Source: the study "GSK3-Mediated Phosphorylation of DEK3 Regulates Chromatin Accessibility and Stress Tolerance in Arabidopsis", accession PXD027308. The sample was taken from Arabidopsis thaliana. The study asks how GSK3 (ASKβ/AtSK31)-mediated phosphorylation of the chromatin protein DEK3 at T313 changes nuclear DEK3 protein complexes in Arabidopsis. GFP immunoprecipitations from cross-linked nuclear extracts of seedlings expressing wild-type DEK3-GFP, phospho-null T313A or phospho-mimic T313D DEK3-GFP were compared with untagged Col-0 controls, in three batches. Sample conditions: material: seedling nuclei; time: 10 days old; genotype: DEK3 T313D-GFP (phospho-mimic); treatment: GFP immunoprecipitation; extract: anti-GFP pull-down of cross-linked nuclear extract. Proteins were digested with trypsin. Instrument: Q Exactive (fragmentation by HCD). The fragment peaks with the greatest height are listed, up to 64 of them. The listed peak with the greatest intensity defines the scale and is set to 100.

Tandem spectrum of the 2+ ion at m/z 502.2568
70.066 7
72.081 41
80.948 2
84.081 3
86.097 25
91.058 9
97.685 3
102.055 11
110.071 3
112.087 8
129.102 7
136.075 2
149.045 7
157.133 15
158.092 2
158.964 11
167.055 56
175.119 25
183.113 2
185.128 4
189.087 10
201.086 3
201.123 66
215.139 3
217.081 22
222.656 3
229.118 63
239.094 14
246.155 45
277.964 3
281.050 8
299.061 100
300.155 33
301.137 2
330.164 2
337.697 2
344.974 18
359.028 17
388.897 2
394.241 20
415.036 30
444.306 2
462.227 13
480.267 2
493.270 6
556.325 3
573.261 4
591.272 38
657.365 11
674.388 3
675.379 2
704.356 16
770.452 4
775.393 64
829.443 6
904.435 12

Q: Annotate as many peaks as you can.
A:
- y1, 175.12
- y2, 246.16
- y4, 462.23
- y5, 591.27
- y6, 704.36
- y7, 775.39
- y8, 904.44
- b2, 229.12
- b3, 300.16
- y1-NH3, 158.09
- y5-H2O, 573.26
- a2, 201.12
- int(AI-CO), 157.13
- int(AI), 185.13
- int(TD-CO), 189.09
- int(EA), 201.09
- int(TD), 217.08
- imm. V, 72.08
- imm. L/I, 86.10
- imm. E, 102.06
- imm. R-NH3, 112.09

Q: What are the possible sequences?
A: VEAIETDAR
Conf.: very high

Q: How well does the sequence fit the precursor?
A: Using the theoretical m/z of 502.2564, one obtains an error of +0.9 ppm.

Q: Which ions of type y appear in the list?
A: y1, y2, y4, y5, y6, y7 and y8.

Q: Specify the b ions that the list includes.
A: b2 and b3.